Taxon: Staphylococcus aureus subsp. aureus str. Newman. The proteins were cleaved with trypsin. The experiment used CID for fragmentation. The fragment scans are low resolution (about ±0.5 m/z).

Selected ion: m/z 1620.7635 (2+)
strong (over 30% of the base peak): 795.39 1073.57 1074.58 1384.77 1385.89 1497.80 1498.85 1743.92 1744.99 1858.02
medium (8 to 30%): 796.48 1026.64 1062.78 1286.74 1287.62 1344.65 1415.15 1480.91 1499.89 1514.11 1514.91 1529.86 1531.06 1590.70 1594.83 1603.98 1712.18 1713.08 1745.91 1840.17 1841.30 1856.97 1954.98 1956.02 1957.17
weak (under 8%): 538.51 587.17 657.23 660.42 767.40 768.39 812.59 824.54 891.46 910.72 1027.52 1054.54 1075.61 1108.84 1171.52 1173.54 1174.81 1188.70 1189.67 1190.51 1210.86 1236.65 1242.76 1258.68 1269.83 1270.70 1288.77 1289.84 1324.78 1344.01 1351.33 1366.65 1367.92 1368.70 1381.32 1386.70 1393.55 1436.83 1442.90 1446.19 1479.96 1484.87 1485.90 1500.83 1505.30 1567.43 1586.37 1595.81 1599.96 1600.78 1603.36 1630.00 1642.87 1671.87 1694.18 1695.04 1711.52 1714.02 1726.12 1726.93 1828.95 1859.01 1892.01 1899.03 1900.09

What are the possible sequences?
TIHEGTGAGSDFLGWVDLPVDYDKEEFSR 99%

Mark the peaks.
y6	795.39
y8	1073.57
y9	1188.70
y11	1384.77
y12	1497.80
y16	1954.98
y27^2	1514.11
b8	767.40
b9	824.54
b11	1026.64
b12	1173.54
b13	1286.74
b15	1529.86
b17	1743.92
b18	1856.97
y9-NH3	1171.52
y11-H2O	1366.65
y13-H2O	1594.83
a13	1258.68
a18	1828.95
b8 iso1	768.39
b11 iso1	1027.52
y8 iso1	1074.58
y11 iso1	1385.89
b15 iso1	1531.06
b17 iso1	1744.99
y16 iso1	1956.02

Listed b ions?
b8, b9, b11, b12, b13, b15, b17 and b18.

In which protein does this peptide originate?
Glucose-6-phosphate isomerase (pgi, A6QFH3), residues 33 to 61.

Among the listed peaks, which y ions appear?
y6, y8, y9, y11, y12, y16 and y27.

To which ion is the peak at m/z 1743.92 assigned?
Peak at m/z 1743.92, assigned b17: the first 17 residues (TIHEGTGAGSDFLGWVD), charge 1+.